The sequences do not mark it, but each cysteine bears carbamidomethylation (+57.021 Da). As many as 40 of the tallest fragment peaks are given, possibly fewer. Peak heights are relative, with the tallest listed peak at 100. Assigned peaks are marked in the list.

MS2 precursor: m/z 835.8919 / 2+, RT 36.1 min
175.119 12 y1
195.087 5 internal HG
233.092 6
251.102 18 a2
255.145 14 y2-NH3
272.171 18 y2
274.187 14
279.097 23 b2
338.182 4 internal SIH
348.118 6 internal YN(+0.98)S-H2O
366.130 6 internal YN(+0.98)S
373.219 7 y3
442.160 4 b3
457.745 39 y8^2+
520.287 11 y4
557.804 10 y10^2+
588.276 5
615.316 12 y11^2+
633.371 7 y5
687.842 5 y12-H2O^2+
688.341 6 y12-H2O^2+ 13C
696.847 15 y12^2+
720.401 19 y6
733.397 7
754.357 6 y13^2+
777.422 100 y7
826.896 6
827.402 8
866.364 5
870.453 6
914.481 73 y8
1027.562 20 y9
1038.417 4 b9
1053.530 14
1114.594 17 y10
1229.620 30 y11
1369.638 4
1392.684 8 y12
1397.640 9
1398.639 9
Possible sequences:
- YDYN(+0.98)SIHGSIFTPR, 99%
Modified residues: deamidation on N4 | Molecular formula: C76H107N19O24 | Calculated monoisotopic mass: 1669.7736 Da | Matched intensity: 84% | Backbone bonds with an ion: 13 of 13 | From protein: TonB-dependent receptor, plug (Fjoh_0928, A5FLE9) | Protein positions: 451-464 | Species: Flavobacterium johnsoniae | Measured neutral mass: 1669.769 Da

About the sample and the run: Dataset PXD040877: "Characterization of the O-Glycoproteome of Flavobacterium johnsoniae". The specimen is from Flavobacterium johnsoniae UW101. Proteins were subjected to digestion with trypsin. Acquired on Orbitrap Fusion Lumos.